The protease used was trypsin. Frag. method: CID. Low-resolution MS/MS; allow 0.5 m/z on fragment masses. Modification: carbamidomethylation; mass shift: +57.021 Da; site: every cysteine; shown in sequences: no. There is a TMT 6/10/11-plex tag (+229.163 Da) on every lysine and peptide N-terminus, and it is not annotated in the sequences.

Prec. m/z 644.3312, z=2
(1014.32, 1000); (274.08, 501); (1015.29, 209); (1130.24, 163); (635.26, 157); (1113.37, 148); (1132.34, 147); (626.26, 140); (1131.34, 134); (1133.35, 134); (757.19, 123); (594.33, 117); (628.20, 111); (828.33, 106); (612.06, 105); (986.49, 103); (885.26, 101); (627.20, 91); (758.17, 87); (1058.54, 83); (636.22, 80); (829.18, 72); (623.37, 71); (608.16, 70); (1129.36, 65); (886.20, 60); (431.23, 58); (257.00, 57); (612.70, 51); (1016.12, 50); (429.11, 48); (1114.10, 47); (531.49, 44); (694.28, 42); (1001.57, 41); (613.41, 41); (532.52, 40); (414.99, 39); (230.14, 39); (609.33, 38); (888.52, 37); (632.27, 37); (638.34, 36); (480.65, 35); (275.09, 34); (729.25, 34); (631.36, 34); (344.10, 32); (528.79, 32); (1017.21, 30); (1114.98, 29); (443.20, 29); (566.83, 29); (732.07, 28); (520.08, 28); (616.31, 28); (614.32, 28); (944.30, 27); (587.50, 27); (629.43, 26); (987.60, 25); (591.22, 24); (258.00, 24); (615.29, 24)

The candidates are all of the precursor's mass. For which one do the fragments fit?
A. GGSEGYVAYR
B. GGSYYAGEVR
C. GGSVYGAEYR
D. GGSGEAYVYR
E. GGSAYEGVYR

Option: B; peptide: GGSYYAGEVR. Matching b and y ions: 6 for A, 14 for B, 7 for C, 6 for D and 7 for E.

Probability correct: 99%
Fragment matches: 274.08 (y(2)) | 694.28 (y(6)) | 429.11 (y(7)(2+)) | 944.30 (y(8)) | 344.10 (b(2)) | 431.23 (b(3)) | 594.33 (b(4)) | 757.19 (b(5)) | 828.33 (b(6)) | 885.26 (b(7)) | 1014.32 (b(8)) | 1113.37 (b(9)) | 729.25 (a(5)) | 635.26 (prec-H2O(2+)) | 829.18 (b(6) 13C) | 886.20 (b(7) 13C) | 1015.29 (b(8) 13C)